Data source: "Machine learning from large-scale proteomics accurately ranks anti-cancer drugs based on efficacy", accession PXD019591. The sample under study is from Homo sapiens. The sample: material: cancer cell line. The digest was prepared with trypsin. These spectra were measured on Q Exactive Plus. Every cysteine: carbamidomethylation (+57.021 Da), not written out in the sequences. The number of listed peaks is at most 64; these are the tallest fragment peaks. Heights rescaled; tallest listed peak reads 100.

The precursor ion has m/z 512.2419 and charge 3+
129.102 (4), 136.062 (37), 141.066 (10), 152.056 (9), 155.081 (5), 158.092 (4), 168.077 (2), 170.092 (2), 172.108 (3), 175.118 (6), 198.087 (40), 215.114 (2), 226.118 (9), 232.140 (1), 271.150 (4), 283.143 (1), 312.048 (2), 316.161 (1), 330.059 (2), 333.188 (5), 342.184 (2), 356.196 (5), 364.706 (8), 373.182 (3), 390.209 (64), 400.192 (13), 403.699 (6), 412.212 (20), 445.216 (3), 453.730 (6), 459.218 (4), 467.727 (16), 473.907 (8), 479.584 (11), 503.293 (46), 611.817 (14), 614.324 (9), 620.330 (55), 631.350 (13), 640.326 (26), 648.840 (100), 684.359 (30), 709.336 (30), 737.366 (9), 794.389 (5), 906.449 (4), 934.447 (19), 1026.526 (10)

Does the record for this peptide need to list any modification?
The answer is yes: phosphorylation on S1.

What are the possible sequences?
  S[+79.9663]AGGRPGSGPQLGTGR (prob. 99%)

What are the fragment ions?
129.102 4 ?
136.062 37 ?
141.066 10 b2-98
152.056 9 ?
155.081 5 internal PG
158.092 4 y1-17
168.077 2 ?
170.092 2 ?
172.108 3 ?
175.118 6 y1
198.087 40 b3-98
215.114 2 y2-17
226.118 9 internal PQ
232.140 1 y2
271.150 4 internal GGR
283.143 1 b7-98^2
312.048 2 ?
316.161 1 y3-17
330.059 2 ?
333.188 5 y3
342.184 2 ?
356.196 5 y7-17^2
364.706 8 y7^2
373.182 3 y4-17
390.209 64 y4
400.192 13 ?
403.699 6 b10-98^2
412.212 20 ?
445.216 3 ?
453.730 6 ?
459.218 4 ?
467.727 16 b11-98^2
473.907 8 ?
479.584 11 parent-98^3
503.293 46 y5
611.817 14 y13-17^2
614.324 9 y6-17
620.330 55 y13^2
631.350 13 y6
640.326 26 y14-17^2
648.840 100 y14^2
684.359 30 y15^2
709.336 30 b9-98
737.366 9 ?
794.389 5 ?
906.449 4 ?
934.447 19 b11-98
1026.526 10 y11

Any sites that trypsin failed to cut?
None present.

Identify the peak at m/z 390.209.
m/z 390.209 is identified as y4, representing the last 4 residues (GTGR), charge 1+.

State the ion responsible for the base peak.
The peak at m/z 648.840 comes from y14^2, that is, the last 14 residues (GGRPGSGPQLGTGR), charge 2+.